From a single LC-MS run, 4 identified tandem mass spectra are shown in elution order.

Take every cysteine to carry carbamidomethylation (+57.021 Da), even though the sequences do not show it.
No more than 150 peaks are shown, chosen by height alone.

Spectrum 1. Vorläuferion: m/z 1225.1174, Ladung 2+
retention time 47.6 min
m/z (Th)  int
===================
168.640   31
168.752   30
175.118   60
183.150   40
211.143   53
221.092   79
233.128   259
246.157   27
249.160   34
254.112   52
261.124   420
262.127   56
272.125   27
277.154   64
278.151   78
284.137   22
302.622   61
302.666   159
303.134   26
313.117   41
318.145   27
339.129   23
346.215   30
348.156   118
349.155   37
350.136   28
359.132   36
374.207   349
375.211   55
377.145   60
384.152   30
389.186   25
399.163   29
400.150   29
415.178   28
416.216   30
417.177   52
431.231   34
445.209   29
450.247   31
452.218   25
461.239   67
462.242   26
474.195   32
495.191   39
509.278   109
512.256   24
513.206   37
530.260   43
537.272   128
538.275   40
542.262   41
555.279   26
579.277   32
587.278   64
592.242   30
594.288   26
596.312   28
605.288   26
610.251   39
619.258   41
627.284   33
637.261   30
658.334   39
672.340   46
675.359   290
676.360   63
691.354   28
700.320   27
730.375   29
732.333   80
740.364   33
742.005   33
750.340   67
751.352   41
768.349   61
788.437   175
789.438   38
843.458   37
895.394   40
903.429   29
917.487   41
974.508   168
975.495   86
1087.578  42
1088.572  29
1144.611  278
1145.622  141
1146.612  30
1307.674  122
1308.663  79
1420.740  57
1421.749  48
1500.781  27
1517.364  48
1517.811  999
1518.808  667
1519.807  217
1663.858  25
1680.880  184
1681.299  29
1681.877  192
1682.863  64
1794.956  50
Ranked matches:
- YGSSPYLYPLYGLGELPQGFAR isolated at M+1, 0.99
Stretches of unproven order: Y1-G2, S3-L7, P17-Q18, G19-F20
Assignments: 175.118 y1 | 183.150 internal PL-CO | 211.143 internal PL | 221.092 b2 | 233.128 internal PY-CO | 246.157 y2 | 249.160 internal YL-CO | 254.112 internal SSP-H2O | 261.124 internal PY | 262.127 internal PY 13C | 272.125 internal SSP | 277.154 internal YL | 348.156 internal SPY | 374.207 internal PYL | 375.211 y3-H2O | 377.145 b4-H2O | 431.231 internal PLYG | 450.247 y4 | 461.239 internal SPYL | 462.242 internal SPYL 13C | 474.195 b5-H2O | 537.272 internal PYLY | 538.275 internal PYLY 13C | 637.261 b6-H2O | 658.334 y6-NH3 | 675.359 y6 | 676.360 y6 13C | 740.364 a7 | 750.340 b7-H2O | 768.349 b7 | 788.437 y7 | 789.438 y7 13C | 917.487 y8 | 974.508 y9 | 1087.578 y10 | 1144.611 y11 | 1145.622 y11 13C | 1307.674 y12 | 1420.740 y13 | 1421.749 y13 13C | 1500.781 y14-NH3 | 1517.811 y14 | 1518.808 y14 13C | 1519.807 y14 13C2 | 1663.858 y15-NH3 | 1680.880 y15 | 1681.877 y15 13C

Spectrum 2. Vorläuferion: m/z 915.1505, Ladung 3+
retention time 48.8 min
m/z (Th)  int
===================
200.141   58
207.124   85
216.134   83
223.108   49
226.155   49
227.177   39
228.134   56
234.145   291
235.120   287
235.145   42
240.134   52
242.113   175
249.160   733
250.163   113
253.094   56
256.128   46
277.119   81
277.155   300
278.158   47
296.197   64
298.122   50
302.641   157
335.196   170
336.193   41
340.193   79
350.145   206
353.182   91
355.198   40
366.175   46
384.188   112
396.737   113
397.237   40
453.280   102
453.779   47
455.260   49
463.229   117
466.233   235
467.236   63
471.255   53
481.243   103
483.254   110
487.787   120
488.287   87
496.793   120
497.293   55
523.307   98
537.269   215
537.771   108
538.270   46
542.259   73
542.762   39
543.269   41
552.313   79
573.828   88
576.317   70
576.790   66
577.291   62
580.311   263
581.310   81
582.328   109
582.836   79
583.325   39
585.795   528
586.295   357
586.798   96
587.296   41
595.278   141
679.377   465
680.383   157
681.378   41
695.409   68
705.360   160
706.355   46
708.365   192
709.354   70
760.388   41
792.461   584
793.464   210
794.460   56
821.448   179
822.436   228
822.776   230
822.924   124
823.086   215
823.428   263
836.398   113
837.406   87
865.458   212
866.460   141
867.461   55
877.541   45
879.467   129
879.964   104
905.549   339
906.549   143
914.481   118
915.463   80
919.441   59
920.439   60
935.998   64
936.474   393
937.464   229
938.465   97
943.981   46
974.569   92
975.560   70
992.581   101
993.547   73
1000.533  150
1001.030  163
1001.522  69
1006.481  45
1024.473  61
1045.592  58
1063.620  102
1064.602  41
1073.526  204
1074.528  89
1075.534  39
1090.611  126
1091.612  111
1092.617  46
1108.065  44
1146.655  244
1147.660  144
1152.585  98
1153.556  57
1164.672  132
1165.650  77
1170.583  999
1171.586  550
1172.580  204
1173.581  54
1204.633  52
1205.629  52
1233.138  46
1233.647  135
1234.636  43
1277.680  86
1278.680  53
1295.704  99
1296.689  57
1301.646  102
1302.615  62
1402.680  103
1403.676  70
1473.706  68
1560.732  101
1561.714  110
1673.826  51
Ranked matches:
- YLPPGTQVVLLSATMPHDILEMTSK isolated at M+2, 0.95
Stretches of unproven order: Y1-L2, G5-L10, T14-M15, S24-K25
Assignments: 216.134 y2-H2O | 234.145 y2 | 249.160 a2 | 250.163 a2 13C | 256.128 internal PGT | 277.155 b2 | 278.158 b2 13C | 335.196 y3 | 350.145 internal PHD | 353.182 internal PPGT | 366.175 internal HDI | 384.188 internal PGTQ | 463.229 internal PHDI | 466.233 y4 | 467.236 y4 13C | 471.255 b4 | 481.243 internal PPGTQ | 483.254 internal PGTQV | 537.269 y9++ | 537.771 y9++ 13C | 538.270 y9++ 13C2 | 576.317 internal PHDIL | 576.790 y10-H2O++ | 577.291 y10-H2O++ 13C | 580.311 internal PPGTQV | 581.310 internal PPGTQV 13C | 582.328 internal PGTQVV | 585.795 y10++ | 586.295 y10++ 13C | 586.798 y10++ 13C2 | 587.296 y10++ 13C3 | 595.278 y5 | 705.360 internal PHDILE | 708.365 y6 | 821.448 y7 | 822.436 y23+++ | 822.776 y23+++ 13C | 914.481 prec+++ | 919.441 y8-NH3 | 920.439 y8-NH3 13C | 936.474 y8 | 1073.526 y9 | 1074.528 y9 13C | 1075.534 y9 13C2 | 1152.585 y10-H2O | 1153.556 y10-NH3 | 1164.672 b11-NH3 | 1170.583 y10 | 1171.586 y10 13C | 1172.580 y10 13C2 | 1173.581 y10 13C3 | 1233.138 y23++ | 1233.647 y23++ 13C | 1402.680 y12 | 1403.676 y12 13C | 1473.706 y13 | 1560.732 y14 | 1673.826 y15

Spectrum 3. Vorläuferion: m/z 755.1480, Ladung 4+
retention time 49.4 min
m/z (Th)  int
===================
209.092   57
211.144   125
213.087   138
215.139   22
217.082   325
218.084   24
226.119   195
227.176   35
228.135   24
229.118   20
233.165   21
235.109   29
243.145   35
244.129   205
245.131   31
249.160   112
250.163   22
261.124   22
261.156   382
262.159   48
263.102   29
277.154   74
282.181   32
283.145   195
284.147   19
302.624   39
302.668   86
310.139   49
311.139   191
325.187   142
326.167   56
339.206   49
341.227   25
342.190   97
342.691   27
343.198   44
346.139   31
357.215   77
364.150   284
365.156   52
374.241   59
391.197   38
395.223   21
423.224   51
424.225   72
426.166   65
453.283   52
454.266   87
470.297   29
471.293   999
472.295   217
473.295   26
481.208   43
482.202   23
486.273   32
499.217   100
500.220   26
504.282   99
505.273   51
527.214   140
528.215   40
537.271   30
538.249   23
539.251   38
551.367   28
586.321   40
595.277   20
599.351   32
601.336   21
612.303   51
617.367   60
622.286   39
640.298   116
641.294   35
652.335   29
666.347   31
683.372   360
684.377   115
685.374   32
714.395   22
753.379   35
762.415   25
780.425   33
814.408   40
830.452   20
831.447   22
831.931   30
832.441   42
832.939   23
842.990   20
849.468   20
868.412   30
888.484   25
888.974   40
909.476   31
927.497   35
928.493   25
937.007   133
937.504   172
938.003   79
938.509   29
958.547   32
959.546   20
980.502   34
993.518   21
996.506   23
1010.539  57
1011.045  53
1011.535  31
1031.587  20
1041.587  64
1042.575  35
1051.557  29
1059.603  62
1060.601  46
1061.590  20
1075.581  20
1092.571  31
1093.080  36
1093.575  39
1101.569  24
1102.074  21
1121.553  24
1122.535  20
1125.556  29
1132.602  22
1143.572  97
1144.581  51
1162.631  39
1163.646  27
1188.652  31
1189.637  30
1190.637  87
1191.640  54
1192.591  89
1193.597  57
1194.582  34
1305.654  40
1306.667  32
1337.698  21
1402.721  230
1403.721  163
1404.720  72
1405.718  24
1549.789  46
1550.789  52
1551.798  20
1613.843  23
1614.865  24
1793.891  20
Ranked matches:
- TDFYILDKFPLAIRPFYTMPDPLNK isolated at M+2, 0.99
Stretches of unproven order: T1-D2, A12-T18, N24-K25
Assignments: 211.144 internal PL | 213.087 internal PD | 217.082 b2 | 218.084 b2 13C | 227.176 internal IL | 228.135 internal LN | 229.118 internal LD | 235.109 internal DF-CO | 243.145 y2-H2O | 244.129 y2-NH3 | 245.131 internal FP | 249.160 internal YI-CO | 250.163 internal YI-CO 13C | 261.156 y2 | 262.159 y2 13C | 263.102 internal DF | 277.154 internal YI | 282.181 internal PLA | 283.145 internal FY-CO | 284.147 internal FY-CO 13C | 310.139 internal PDP | 311.139 internal FY | 325.187 internal PLN | 341.227 internal AIR | 342.190 y6++ | 342.691 y6++ 13C | 346.139 b3-H2O | 357.215 y3-NH3 | 364.150 b3 | 365.156 b3 13C | 374.241 y3 | 391.197 internal DKF | 423.224 internal PDPL | 424.225 internal FYI | 426.166 internal DFY | 453.283 y4-H2O | 454.266 y4-NH3 | 470.297 internal ILDK | 471.293 y4 | 472.295 y4 13C | 473.295 y4 13C2 | 499.217 a4 | 500.220 a4 13C | 504.282 internal LDKF | 527.214 b4 | 528.215 b4 13C | 539.251 internal DFYI | 551.367 internal PLAIR | 586.321 y5 | 612.303 b10-NH3++ | 622.286 b5-H2O | 640.298 b5 | 666.347 y6-NH3 | 683.372 y6 | 684.377 y6 13C | 685.374 y6 13C2 | 753.379 b6 | 814.408 y7 | 830.452 y21+++ | 831.931 y14++ | 868.412 b7 | 888.484 y15++ | 937.007 y16++ | 937.504 y16++ 13C | 938.003 y16++ 13C2 | 938.509 y16++ 13C3 | 996.506 b8 | 1010.539 y17++ | 1011.045 y17++ 13C | 1092.571 b18-H2O++ | 1093.080 b18-H2O++ 13C | 1093.575 b18-H2O++ 13C2 | 1125.556 b9-H2O | 1143.572 b9 | 1144.581 b9 13C | 1188.652 y20++

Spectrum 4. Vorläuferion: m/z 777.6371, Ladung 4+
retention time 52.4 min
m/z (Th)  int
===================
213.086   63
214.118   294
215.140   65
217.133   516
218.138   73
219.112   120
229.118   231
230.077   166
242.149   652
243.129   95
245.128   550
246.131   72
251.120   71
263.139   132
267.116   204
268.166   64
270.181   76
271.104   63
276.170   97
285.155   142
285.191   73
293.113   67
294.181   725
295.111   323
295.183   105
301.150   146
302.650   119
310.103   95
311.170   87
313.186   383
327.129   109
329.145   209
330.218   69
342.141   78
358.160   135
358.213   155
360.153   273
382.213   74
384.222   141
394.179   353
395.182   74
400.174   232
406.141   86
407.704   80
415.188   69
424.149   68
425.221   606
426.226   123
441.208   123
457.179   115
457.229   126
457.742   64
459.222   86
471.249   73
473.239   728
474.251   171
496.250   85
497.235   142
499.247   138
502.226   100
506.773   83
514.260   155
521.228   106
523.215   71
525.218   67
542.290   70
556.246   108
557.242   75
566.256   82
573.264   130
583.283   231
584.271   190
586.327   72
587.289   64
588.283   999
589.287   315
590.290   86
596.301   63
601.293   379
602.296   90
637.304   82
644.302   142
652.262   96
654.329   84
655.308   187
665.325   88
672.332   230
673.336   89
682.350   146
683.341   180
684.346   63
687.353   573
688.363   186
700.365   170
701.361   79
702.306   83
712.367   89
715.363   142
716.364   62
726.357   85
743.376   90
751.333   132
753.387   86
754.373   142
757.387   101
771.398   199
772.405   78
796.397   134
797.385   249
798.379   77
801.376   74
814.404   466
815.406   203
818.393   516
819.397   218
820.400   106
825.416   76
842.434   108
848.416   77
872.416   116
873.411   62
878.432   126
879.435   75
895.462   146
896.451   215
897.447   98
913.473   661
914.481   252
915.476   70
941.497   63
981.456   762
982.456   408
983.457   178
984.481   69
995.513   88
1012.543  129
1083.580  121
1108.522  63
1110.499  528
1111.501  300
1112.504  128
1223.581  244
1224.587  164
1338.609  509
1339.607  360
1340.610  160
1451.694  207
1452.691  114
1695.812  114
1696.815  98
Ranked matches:
- AAVASNSVNVVAVNDPFIDLEYMVYMFK isolated at M+1, 0.95
Stretches of unproven order: A1-V3, S5-N6, V13-D15, P16-F17, F27-K28
Assignments: 213.086 internal DP | 214.118 internal VN | 217.133 internal PF-CO | 218.138 internal PF-CO 13C | 229.118 internal ID | 230.077 internal ND | 242.149 b3 | 245.128 internal PF | 246.131 internal PF 13C | 263.139 internal VY | 267.116 internal YM-CO | 270.181 internal VVA | 276.170 y2-H2O | 285.155 internal AVN | 285.191 a4 | 293.113 internal EY | 294.181 y2 | 295.111 internal YM | 295.183 y2 13C | 301.150 internal NSV | 313.186 b4 | 327.129 internal NDP | 329.145 internal VND | 358.160 internal DLE | 358.213 internal PFI | 360.153 internal DPF | 384.222 internal NVVA | 394.179 internal YMV | 395.182 internal YMV 13C | 425.221 y3 | 426.226 y3 13C | 473.239 internal DPFI | 496.250 b6-H2O | 497.235 b6-NH3 | 514.260 b6 | 525.218 internal MVYM | 557.242 internal YMVY | 583.283 b7-H2O | 584.271 b7-NH3 | 586.327 internal PFIDL | 588.283 y4 | 589.287 y4 13C | 590.290 y4 13C2 | 601.293 b7 | 602.296 b7 13C | 682.350 b8-H2O | 683.341 b8-NH3 | 684.346 b8-NH3 13C | 687.353 y5 | 688.363 y5 13C | 700.365 b8 | 715.363 internal PFIDLE | 716.364 internal PFIDLE 13C | 726.357 y11++ | 796.397 b9-H2O | 797.385 b9-NH3 | 814.404 b9 | 815.406 b9 13C | 818.393 y6 | 819.397 y6 13C | 820.400 y6 13C2 | 848.416 y13++ | 895.462 b10-H2O | 896.451 b10-NH3 | 897.447 b10-NH3 13C | 913.473 b10 | 914.481 b10 13C | 915.476 b10 13C2 | 981.456 y7 | 982.456 y7 13C | 983.457 y7 13C2 | 995.513 b11-NH3 | 1012.543 b11 | 1083.580 b12 | 1110.499 y8 | 1111.501 y8 13C | 1112.504 y8 13C2 | 1223.581 y9 | 1224.587 y9 13C | 1338.609 y10 | 1339.607 y10 13C | 1340.610 y10 13C2 | 1451.694 y11 | 1452.691 y11 13C | 1695.812 y13 | 1696.815 y13 13C

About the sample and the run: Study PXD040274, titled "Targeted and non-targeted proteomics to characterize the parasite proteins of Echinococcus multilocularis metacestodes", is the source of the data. Derived from Echinococcus multilocularis. Conditions of this sample: material: metacestode vesicle tissue; method: nanoLC C18, Q Exactive, data-dependent label-free. Digestion was done with trypsin. Fragmented by HCD.